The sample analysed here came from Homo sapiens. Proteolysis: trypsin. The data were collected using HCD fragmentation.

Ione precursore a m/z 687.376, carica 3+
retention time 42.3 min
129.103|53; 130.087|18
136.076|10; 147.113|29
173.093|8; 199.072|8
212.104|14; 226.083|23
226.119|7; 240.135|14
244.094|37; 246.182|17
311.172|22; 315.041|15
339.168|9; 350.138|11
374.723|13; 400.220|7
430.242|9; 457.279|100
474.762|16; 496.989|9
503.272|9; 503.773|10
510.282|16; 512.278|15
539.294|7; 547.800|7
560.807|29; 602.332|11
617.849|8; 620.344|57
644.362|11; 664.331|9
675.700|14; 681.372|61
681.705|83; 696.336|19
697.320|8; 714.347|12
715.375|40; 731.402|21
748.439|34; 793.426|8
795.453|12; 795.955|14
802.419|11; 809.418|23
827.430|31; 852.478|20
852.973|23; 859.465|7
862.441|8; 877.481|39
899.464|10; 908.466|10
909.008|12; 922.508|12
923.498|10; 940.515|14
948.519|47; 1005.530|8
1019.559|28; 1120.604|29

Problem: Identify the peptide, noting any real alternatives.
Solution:
1) ENLNKDLLTAAEKYPNVK: 0.99

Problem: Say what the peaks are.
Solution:
y1: 147.113
y2: 246.182
y4: 457.279
y5: 620.344
y6: 748.439
y6^2: 374.723
y7: 877.481
y8: 948.519
y8^2: 474.762
y9: 1019.559
y9^2: 510.282
y10: 1120.604
y10^2: 560.807
y13^2: 731.402
y14^2: 795.453
y15^2: 852.478
y16^2: 909.008
y17^3: 644.362
b2: 244.094
b6: 714.347
b7: 827.430
b8: 940.515
b14^2: 802.419
y1-H2O: 129.103
y1-NH3: 130.087
y7-H2O: 859.465
y7-H2O^2: 430.242
b2-H2O: 226.083
b3-H2O: 339.168
b6-H2O: 696.336
b6-NH3: 697.320
b7-H2O: 809.418
b8-H2O: 922.508
b9-H2O^2: 512.278
b10-H2O^2: 547.800
b16-NH3^2: 899.464
p-H2O^3: 681.372
p-NH3^3: 681.705
internal TA: 173.093
internal PN: 212.104
internal PNV: 311.172
internal AAEK: 400.220
Y immonium: 136.076
y14^2 iso1: 795.955
y15^2 iso1: 852.973